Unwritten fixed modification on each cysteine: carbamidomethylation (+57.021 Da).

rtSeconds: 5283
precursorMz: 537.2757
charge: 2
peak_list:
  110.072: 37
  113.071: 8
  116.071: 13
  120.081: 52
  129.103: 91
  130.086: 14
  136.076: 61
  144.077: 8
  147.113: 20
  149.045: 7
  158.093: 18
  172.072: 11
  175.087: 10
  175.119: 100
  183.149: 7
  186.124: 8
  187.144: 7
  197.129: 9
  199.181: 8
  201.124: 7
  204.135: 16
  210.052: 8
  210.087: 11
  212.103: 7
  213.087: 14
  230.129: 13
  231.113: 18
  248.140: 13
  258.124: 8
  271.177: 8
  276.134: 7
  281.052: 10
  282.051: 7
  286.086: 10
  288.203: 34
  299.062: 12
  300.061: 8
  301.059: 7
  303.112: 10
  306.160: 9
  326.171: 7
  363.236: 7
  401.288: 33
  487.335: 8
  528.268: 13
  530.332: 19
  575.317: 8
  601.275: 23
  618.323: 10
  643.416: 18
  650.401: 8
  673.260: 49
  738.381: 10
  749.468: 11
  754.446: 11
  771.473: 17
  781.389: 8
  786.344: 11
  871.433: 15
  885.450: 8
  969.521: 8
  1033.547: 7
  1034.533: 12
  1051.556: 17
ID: QFYPDLIR plus a sodium ion in place of a proton (+21.982 Da), site not determined, probability 90%
Observed mass: 1072.537 Da
Ion assignments: y1 (175.119), y2 (288.203), y3 (401.288), b2 (276.134), b5 (673.260), b6 (786.344), y1-NH3 (158.093), y2-NH3 (271.177), y5-NH3 (618.323), y6-NH3 (781.389), b2-H2O (258.124), a2 (248.140), precursor-H2O^2 (528.268), Imm-F (120.081), Imm-Y (136.076)

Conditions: The specimen is from Mus musculus. The sample: strain: C57BL/6J; material: isolated lung alveolar type 2 cells; genotype: Sftpc I73T knock-in with Emc3 deletion in AT2 cells (I73T/CreERT;Emc3 flox/flox). Protease for the digest: trypsin. Acquired on Q Exactive HF with HCD.